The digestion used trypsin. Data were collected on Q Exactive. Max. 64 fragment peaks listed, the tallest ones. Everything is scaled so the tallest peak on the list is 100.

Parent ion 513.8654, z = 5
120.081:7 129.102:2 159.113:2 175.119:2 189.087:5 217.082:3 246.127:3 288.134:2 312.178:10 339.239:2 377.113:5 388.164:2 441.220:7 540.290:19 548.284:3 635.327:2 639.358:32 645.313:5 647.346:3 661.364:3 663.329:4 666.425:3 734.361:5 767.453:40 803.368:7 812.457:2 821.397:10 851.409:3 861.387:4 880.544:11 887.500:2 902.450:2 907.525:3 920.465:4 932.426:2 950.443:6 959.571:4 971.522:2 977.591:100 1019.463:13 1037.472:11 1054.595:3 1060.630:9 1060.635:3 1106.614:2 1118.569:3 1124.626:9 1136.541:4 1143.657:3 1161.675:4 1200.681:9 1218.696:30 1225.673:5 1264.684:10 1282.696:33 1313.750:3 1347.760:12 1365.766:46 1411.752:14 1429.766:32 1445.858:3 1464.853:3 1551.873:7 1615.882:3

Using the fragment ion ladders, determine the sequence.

A neutral mass of 2564.291 Da follows from the precursor at m/z 513.8654 with charge 5+.

With water plus a proton (19.018) as the starting point, the y ladder from the C-terminus reads:
y1 175.119: +156.101 = R
y2 312.178: +137.059 = H
y3 441.220: +129.042 = E
y4 540.290: +99.070 = V
y5 639.358: +99.068 = V
y6 767.453: +128.095 = K
y7 880.544: +113.091 = L/I
y8 977.591: +97.047 = P
y9 1124.626: +147.035 = M(+15.99)
y10 1225.673: +101.047 = T
y11 1282.696: +57.023 = G
y12 1429.766: +147.070 = F
MH+ minus the last y ion: 1135.53 = a gap that this step does not resolve

b series (read from the N-terminus; start 1.007, a proton):
b2 217.082: +216.075 = maybe D + T, or E + S; order not shown
b3 377.113: +160.031 = C(+57.02)
b? 950.443: +573.330 = a gap that this step does not resolve
b? 1037.472: +87.029 = S
b? 1136.541: +99.069 = V

Combined: [216.075]C(cam)[573.330]SVFGTM(ox)PLKVVEHR. These steps give only the mass of each gap. Leu and Ile weigh the same, so both are written L.

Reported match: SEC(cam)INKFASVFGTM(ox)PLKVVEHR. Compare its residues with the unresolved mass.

216.075 Da is SE, whose residues add up to 216.075.
573.330 Da is INKFA, whose residues add up to 573.327.
Its calculated mass is 2564.288 Da, and the precursor gives 2564.291.

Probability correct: 99%
Peak identities:
- F immonium, 120.081
- y_1, 175.119
- a_2, 189.087
- b_2, 217.082
- y_2, 312.178
- int. PLK, 339.239
- b_3, 377.113
- int. C(cam)IN, 388.164
- y_3, 441.220
- y_4, 540.290
- y_5, 639.358
- y_6, 767.453
- b_7-H2O, 861.387
- y_7, 880.544
- b_8-H2O, 932.426
- b_8, 950.443
- y_8-H2O, 959.571
- y_8, 977.591
- b_9-H2O, 1019.463
- b_9, 1037.472
- y_9-CH4SO, 1060.630
- y_9-H2O, 1106.614
- b_20-H2O(2+), 1118.569
- y_9, 1124.626
- b_10, 1136.541
- y_10-CH4SO, 1161.675
- y_11-CH4SO, 1218.696
- y_10, 1225.673
- y_11-H2O, 1264.684
- y_11, 1282.696
- y_12-CH4SO, 1365.766
- y_12-H2O, 1411.752
- y_12, 1429.766
- y_14-CH4SO, 1551.873